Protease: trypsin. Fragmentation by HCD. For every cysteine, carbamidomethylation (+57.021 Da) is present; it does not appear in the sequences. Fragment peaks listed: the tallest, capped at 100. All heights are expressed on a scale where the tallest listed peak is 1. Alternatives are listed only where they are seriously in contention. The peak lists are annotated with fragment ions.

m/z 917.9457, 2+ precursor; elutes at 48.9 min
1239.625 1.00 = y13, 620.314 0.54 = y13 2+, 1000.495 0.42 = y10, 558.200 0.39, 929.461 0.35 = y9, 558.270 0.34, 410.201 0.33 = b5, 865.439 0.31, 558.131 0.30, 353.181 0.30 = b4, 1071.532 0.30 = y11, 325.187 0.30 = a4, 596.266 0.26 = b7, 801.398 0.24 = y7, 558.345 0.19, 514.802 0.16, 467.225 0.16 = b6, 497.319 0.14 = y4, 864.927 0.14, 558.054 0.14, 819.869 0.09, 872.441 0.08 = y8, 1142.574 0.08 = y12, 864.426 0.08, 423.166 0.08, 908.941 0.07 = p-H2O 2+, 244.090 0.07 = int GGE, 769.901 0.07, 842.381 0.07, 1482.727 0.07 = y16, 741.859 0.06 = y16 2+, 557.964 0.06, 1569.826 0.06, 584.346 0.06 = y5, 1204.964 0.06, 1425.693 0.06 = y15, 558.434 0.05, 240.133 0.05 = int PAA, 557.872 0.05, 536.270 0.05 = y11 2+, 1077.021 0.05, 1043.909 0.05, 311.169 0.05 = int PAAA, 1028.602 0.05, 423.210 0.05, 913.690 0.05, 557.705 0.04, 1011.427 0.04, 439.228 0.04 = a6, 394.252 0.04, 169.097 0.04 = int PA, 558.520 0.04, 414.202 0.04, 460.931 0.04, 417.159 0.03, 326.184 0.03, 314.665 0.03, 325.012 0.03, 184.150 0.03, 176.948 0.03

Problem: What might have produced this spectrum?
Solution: [Gln->pyro-Glu]-QAGIGGEPAAAGAGCSPRPK
Match probability: 0.99